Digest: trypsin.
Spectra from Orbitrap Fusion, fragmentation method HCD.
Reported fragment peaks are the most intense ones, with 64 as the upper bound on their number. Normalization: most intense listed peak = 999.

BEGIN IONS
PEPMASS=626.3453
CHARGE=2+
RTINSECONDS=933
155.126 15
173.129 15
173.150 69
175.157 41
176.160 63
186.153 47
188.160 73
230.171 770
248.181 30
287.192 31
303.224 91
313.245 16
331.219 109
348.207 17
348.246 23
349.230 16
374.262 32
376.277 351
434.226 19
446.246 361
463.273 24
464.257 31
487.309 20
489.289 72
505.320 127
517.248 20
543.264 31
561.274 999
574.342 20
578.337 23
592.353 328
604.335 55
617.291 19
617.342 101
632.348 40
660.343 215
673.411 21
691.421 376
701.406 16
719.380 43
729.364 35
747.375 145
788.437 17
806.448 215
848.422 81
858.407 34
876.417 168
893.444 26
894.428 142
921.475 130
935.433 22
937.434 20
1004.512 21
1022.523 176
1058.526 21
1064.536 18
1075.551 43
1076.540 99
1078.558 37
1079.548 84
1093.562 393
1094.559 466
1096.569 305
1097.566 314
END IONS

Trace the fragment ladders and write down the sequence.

The neutral mass of the precursor (m/z 626.3453, 2+) is 1250.676 Da.

y fragments, read from the C-terminus, starting with one water and one proton (19.018):
y1 376.277: +357.259 = K(+229.16)
y2 505.320: +129.043 = E
y3 592.353: +87.033 = S
y4 691.421: +99.068 = V
y5 806.448: +115.027 = D
y6 921.475: +115.027 = D
From: last y ion; to: whole peptide (MH+); difference: 330.21 = T with the terminal +229.16

The b ions, taken from the N-terminus, build up from a proton (1.007):
b1 331.219: +330.212 = T with the terminal +229.16
b2 446.246: +115.027 = D
b3 561.274: +115.028 = D
b4 660.343: +99.069 = V
b5 747.375: +87.032 = S
b6 876.417: +129.042 = E
End of the b ladder to MH+ - H2O: 357.26 = K(+229.16)

[TMT6plex]-TDDVSEK[TMT6plex] matches; calculated mass 1250.676 Da.

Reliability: confident
Assignments:
- intact tag, 230.171
- a1, 303.224
- b1, 331.219
- y1, 376.277
- b2, 446.246
- y2-H2O, 487.309
- y2, 505.320
- b3-H2O, 543.264
- b3, 561.274
- y3-H2O, 574.342
- y3, 592.353
- precursor-H2O++, 617.342
- a4, 632.348
- b4, 660.343
- y4-H2O, 673.411
- y4, 691.421
- a5, 719.380
- b5-H2O, 729.364
- b5, 747.375
- y5-H2O, 788.437
- y5, 806.448
- a6, 848.422
- b6-H2O, 858.407
- b6, 876.417
- y6, 921.475